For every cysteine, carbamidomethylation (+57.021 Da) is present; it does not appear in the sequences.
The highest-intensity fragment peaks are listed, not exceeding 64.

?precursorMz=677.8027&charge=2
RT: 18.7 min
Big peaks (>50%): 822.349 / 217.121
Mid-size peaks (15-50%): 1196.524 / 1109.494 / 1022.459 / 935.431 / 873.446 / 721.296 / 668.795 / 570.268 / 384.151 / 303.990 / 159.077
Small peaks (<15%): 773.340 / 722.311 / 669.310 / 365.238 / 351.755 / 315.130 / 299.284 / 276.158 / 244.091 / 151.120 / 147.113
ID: SASSSLTSDQDEK, confident
Chemical formula: C52H87N15O27
Error: +0.9 ppm
Explained intensity: 55%
Backbone bonds with an ion: 8 of 12
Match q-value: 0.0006
Precursor neutral mass: 1353.591 Da
Residues the ladder does not order: S1-A2, S8-D11
Assignments: 147.113 y1; 159.077 b2; 244.091 int(DQ); 276.158 y2; 315.130 b4-H2O; 668.795 prec-H2O++; 721.296 y6; 822.349 y7; 935.431 y8; 1022.459 y9; 1109.494 y10; 1196.524 y11

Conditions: Species: Bos taurus. Conditions of this sample: material: testes parenchyma. The digestion used trypsin. Measured on Q Exactive (HCD).